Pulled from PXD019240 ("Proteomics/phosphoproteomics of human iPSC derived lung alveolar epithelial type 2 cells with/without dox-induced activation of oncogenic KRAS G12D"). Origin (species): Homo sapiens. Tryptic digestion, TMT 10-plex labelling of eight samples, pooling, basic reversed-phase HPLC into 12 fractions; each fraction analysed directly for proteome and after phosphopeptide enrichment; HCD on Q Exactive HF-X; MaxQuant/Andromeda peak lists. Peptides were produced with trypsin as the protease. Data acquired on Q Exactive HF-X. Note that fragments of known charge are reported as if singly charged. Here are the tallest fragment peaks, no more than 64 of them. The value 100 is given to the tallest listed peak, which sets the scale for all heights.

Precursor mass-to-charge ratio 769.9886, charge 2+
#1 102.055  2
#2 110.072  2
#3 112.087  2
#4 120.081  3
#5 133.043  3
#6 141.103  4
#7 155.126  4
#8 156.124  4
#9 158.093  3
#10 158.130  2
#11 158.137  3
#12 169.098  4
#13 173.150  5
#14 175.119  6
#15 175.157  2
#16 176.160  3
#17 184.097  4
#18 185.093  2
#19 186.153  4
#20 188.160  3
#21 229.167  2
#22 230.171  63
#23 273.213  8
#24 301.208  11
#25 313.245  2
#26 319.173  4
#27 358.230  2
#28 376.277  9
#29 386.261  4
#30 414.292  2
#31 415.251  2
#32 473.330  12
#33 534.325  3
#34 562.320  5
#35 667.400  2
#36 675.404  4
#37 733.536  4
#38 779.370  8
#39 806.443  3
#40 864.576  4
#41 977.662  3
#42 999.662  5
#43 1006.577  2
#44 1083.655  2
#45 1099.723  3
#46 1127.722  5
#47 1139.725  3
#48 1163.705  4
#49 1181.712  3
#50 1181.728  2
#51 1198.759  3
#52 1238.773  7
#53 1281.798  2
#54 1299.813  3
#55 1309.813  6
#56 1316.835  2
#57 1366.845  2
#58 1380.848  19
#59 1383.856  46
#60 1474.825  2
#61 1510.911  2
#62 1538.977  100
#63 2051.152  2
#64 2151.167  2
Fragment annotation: 1538.977 p; 230.171 intact tag; 301.208 b1; 376.277 y1; 273.213 a1; 1238.773 y7; 562.320 b4; 733.536 y2; 675.404 b5; 1163.705 b7; 864.576 y3; 977.662 y4; 806.443 b6; 120.081 imm F; 534.325 a4; 415.251 b3; 358.230 b2
Match: (tmt)-AGGFLMK(tmt)K(tmt)
Match probability: 99%
Molecular formula: C63[13C]12H126N13[15N]3O15S; Share of listed intensity explained: 53%; Backbone bonds with an ion: 7 of 7; Source protein: Phosphoglycerate kinase 1 (PGK1, P00558); Location: 185-192; Precursor neutral mass: 1537.963 Da